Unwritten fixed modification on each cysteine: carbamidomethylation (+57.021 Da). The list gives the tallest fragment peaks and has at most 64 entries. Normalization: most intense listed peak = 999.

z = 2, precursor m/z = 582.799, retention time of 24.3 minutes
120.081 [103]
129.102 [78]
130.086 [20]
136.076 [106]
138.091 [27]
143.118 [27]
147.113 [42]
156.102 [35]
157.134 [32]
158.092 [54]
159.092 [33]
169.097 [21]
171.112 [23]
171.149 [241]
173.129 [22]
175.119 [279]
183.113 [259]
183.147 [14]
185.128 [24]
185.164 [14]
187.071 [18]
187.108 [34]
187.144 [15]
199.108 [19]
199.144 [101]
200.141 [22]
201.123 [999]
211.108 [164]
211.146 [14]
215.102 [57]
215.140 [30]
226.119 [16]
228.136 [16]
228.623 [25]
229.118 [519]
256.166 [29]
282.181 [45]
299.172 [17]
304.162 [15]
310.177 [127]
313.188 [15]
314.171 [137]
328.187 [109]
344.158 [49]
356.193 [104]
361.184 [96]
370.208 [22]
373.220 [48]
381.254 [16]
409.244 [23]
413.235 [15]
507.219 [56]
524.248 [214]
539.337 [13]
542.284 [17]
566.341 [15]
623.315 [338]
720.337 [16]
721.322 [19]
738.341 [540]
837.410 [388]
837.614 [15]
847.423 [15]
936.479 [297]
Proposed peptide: EVVVDVYGER [99%]
PTMs: none; Calculated monoisotopic mass: 1163.5823 Da; Share of listed intensity explained: 79%; Backbone bonds with an ion: 8 of 9; Observed mass: 1163.583 Da
Peak annotations: {"y1": 175.12, "y2": 304.16, "y3": 361.18, "y4": 524.25, "y5": 623.32, "y6": 738.34, "y7": 837.41, "y8": 936.48, "b2": 229.12, "b3": 328.19, "b5": 542.28, "y1-NH3": 158.09, "y3-NH3": 344.16, "y4-NH3": 507.22, "y6-H2O": 720.34, "y6-NH3": 721.32, "b2-H2O": 211.11, "b3-H2O": 310.18, "b4-H2O": 409.24, "a2": 201.12, "int VV-CO": 171.15, "int GE": 187.07, "int VD-CO": 187.11, "int VV": 199.14, "int VD": 215.10, "int VVD": 314.17, "Imm-Y": 136.08}

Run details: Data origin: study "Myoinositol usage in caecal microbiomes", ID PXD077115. The specimen is from Gallus gallus. The study asks how gut bacteria of laying hens use myo-inositol, using anaerobic enrichment cultures from ileal and caecal digesta of three hens grown in minimal medium without myo-inositol, with unlabelled myo-inositol or with 13C-labelled myo-inositol. Cultures were sampled over a 36 h time course for metaproteomics with protein stable-isotope probing and 13C-NMR metabolomics. The protease here was trypsin. Fragmentation by HCD; spectra measured on Q Exactive HF.